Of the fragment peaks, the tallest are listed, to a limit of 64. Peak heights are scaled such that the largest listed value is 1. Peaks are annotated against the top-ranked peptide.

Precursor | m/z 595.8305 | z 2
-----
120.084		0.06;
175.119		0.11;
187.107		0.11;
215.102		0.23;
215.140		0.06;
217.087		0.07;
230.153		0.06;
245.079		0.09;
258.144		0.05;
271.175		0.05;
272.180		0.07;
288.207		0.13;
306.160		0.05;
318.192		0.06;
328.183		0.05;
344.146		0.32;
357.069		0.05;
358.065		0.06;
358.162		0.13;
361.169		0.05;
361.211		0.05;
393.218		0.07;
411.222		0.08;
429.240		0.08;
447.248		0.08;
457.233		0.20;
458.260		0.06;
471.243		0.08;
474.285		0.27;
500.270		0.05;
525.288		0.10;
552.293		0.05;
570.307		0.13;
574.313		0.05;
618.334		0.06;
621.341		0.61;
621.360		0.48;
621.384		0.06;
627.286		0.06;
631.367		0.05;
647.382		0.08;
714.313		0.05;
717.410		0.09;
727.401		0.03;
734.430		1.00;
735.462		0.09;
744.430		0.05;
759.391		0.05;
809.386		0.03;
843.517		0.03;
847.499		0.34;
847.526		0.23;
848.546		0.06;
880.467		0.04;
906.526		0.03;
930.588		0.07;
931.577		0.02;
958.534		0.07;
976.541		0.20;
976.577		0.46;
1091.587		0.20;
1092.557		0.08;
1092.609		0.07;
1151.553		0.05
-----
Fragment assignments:
175.119,y1
187.107,a2
215.102,b2
245.079,int. DE
271.175,y2-NH3
288.207,y2
344.146,b3
358.162,int. DEI
457.233,b4
474.285,y3
552.293,b5-H2O
570.307,b5
621.360,y4
717.410,y5-NH3
734.430,y5
847.526,y6
958.534,y7-H2O
976.577,y7
1091.587,y8
First choice: VDEILFWIR
Confidence: 0.99
Molecular formula: C58H87N13O14 | Error: -2.6 ppm | Share of listed intensity explained: 55%

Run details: Sampled organism(s): Taenia hydatigena. The study compares the proteomes of two parts of the larval cyst (Cysticercus tenuicollis) of the canine tapeworm Taenia hydatigena: the scolex (CS) and the cyst without the scolex (CWS). The cysts were collected from the mesentery of slaughtered sheep and profiled by label-free LC-MS/MS, with selected proteins validated by Western blotting. The enzyme used for digestion was trypsin. Source instrument: TripleTOF 5600.